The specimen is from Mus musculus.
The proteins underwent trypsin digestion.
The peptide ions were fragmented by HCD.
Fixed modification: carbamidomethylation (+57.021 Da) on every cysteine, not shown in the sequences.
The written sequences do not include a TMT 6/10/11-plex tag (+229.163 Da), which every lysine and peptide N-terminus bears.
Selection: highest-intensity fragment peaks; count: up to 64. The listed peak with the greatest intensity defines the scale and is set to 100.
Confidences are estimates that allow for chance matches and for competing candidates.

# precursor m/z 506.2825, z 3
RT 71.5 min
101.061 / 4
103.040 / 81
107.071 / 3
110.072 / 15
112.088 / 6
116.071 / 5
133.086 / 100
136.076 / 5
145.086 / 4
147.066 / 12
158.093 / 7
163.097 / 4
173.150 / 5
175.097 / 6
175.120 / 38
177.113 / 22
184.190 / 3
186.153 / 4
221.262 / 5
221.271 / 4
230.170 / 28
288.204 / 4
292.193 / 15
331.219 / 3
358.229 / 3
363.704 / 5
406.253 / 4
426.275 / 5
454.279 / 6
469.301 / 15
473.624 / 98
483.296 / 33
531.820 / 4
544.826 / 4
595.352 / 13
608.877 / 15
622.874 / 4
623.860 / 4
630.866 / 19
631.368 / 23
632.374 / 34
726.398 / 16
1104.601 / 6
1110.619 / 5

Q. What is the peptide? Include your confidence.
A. TYKNPS(+79.97)LR
Match probability: 99%

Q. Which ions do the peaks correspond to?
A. {"175.120": "y1", "288.204": "y2", "331.219": "b1", "426.275": "b3++", "483.296": "b4++", "531.820": "b5++", "158.093": "y1-NH3", "454.279": "y4-H3PO4", "544.826": "y7-H3PO4++", "622.874": "b7-H3PO4++", "473.624": "precursor-H3PO4+++", "112.088": "immonium R-NH3", "136.076": "immonium Y", "230.170": "cleaved tag"}

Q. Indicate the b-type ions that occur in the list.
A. b1, b3, b4 and b5.

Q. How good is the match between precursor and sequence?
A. Using the theoretical m/z of 506.2812, one obtains an error of +2.7 ppm.